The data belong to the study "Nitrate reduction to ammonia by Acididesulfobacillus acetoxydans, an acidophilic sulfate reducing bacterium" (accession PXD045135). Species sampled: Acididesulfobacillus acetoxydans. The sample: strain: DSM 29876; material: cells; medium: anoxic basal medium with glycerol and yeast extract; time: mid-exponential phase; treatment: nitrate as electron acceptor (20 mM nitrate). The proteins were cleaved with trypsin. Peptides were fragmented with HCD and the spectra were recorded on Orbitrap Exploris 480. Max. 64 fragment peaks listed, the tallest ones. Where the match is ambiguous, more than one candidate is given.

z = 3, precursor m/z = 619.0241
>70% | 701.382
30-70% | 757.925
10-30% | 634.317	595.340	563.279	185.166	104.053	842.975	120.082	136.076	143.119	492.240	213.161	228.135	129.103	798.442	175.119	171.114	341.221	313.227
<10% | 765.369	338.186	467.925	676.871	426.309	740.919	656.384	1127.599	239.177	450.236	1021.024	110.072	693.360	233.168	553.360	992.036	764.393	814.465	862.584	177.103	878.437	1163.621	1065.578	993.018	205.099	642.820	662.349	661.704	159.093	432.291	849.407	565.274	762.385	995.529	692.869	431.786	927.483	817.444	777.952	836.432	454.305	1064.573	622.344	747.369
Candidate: GLGLLPDSGLVLRPEYR
Chance of being right: 0.90
Intensity explained: 52%; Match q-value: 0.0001; Measured neutral mass: 1854.050 Da; Stretches of unproven order: G1-L2, P6-D7, S8-E15
What each peak is: y1 (175.119) | y2 (338.186) | y10^2+ (595.340) | y12^2+ (701.382) | y13^2+ (757.925) | y14^2+ (814.465) | y15^2+ (842.975) | b2 (171.114) | b3 (228.135) | b4 (341.221) | b5 (454.305) | y12-17^2+ (692.869) | a2 (143.119) | a4 (313.227) | a5 (426.309) | int. LV-28 (185.166) | int. LV (213.161) | immonium Y (136.076)